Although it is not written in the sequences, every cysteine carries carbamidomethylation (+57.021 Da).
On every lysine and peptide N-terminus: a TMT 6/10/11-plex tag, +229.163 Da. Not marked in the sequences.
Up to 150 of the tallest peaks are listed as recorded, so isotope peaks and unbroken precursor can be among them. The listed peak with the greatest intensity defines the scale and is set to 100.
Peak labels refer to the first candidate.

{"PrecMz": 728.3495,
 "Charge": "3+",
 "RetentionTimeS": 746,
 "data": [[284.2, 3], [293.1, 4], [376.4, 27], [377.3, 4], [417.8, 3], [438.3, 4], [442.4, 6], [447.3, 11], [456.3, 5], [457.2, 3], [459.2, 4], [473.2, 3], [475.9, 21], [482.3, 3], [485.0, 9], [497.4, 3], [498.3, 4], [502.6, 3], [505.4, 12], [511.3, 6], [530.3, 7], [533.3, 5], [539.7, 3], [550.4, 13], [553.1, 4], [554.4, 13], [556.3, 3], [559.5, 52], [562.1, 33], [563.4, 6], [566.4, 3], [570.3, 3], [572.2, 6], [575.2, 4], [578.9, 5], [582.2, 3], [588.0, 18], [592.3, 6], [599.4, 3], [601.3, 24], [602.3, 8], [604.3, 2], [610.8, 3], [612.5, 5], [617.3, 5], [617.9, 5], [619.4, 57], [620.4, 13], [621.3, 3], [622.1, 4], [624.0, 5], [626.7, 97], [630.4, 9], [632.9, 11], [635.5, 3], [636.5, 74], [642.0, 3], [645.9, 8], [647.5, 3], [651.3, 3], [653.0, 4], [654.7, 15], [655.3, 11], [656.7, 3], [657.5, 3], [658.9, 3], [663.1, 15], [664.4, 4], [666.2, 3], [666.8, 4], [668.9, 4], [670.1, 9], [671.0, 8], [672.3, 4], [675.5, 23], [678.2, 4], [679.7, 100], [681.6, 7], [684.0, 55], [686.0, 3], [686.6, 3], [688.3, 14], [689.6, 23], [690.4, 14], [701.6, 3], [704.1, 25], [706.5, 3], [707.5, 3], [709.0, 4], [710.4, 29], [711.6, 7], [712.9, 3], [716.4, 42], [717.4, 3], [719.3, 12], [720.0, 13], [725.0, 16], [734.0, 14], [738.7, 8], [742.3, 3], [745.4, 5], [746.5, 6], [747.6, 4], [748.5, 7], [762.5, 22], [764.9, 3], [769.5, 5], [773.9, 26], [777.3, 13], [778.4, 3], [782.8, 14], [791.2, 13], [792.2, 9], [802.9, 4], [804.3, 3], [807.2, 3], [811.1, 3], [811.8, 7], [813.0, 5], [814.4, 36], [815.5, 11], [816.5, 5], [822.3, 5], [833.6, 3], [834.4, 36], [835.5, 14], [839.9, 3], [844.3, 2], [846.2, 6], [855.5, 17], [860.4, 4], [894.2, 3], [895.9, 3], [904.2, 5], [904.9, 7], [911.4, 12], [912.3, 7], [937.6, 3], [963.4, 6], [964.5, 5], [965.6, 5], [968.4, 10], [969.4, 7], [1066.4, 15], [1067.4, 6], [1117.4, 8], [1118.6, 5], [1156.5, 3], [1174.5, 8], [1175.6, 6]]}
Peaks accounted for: 376.4 y1, 377.3 y1 iso1, 459.2 b3, 485.0 b10-H3PO4(2+), 505.4 y2, 530.3 b4, 550.4 y10-H2O(2+), 559.5 y10(2+), 562.1 y3, 588.0 y11(2+), 601.3 b5, 602.3 b5 iso1, 619.4 y4, 620.4 y4 iso1, 626.7 b13-H3PO4(2+), 636.5 y12(2+), 675.5 b13(2+), 688.3 b6, 704.1 b14(2+), 720.0 y13(2+), 734.0 b16-H3PO4(2+), 745.4 b7, 762.5 b17-H3PO4(2+), 773.9 b16-H2O(2+), 777.3 y6, 782.8 b16(2+) or y15-H2O(2+), 814.4 b8-H3PO4, 815.5 b8-H3PO4 iso1, 834.4 y7, 835.5 y7 iso1, 855.5 b19-H3PO4(2+), 911.4 b9-H3PO4, 963.4 y8, 968.4 b10-H3PO4, 969.4 b10-H3PO4 iso1, 1066.4 b10, 1067.4 b10 iso1, 1117.4 y10, 1174.5 y11, 1175.6 y11 iso1
Best candidate: AASAASGS(ph)PGPGEGSAGGEK (very high)
PTMs: phosphorylation on S8
Elemental formula: C81[13C]8H146N23[15N]2O36P
Monoisotopic mass: 2182.0309 Da
Precursor error: -1.9 ppm
Matched intensity: 50%
Taxon: Homo sapiens
Peptide ends: one end was not made by the enzyme

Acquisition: The sample analysed here came from Homo sapiens. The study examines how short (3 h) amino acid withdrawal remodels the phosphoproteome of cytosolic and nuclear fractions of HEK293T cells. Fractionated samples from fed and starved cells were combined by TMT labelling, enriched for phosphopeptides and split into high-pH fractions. Conditions of this sample: strain: HEK293T; material: cells; extract: phosphopeptide enrichment (Fe-NTA); fraction: 3. Protein digestion was performed with trypsin. The instrument in this experiment was Orbitrap Fusion Lumos; ions were fragmented by CID. MS2 resolution: low (0.5 m/z tolerance).